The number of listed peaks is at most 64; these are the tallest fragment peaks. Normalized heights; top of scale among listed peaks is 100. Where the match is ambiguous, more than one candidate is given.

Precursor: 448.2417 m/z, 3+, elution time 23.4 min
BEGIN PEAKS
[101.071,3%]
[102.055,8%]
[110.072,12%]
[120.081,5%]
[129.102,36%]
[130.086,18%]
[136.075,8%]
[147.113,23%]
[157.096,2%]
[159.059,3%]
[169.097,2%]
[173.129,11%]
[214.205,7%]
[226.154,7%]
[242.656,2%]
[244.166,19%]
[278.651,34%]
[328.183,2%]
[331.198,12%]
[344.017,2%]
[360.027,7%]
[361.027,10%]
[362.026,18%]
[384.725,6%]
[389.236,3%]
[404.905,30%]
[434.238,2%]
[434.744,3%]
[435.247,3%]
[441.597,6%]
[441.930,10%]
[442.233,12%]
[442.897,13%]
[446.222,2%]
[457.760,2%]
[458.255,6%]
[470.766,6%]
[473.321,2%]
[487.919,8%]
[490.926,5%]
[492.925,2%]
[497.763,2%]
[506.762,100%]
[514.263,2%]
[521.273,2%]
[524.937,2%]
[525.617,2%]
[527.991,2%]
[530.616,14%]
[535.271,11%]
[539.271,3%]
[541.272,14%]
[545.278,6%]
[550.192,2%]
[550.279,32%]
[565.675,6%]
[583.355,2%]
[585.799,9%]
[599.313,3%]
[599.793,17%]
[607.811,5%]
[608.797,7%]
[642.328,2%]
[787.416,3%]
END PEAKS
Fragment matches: 147.113 y1 +K; 244.166 y2 +P; 331.198 y3 +S; 446.222 y4 +D; 787.416 y7 +VLE; 278.651 b5(2+); 328.183 b6(2+) +V; 384.725 b7(2+) +L; 506.762 b9(2+) +ED; 550.279 b10(2+) +S; 129.102 y1-18; 130.086 y1-17; 226.154 y2-18; 157.096 y3-18(2+); 539.271 b5-17; 541.272 b10-18(2+); 442.233 parent-18(3+); 102.055 immonium E
Call: RRAGDVLEDSPK [99%]
Modified residues: none
Elemental formula: C55H95N19O20
Monoisotopic mass: 1341.7001 Da
Intensity explained: 54%
Backbone bonds with an ion: 7 of 11
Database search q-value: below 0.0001
Source protein: Hepatoma-derived growth factor (Hdgf, P51859)
Residues: 156-167
Species: Mus musculus
Precursor neutral mass: 1341.703 Da
Order taken from the database: R1-D5

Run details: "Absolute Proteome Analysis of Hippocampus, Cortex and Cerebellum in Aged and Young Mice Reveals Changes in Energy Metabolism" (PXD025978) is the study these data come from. The material is from Mus musculus. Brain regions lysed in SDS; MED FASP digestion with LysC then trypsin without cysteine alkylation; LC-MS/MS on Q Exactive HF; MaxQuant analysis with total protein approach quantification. Digestion: trypsin. The instrument was Q Exactive HF, and the fragmentation method was HCD.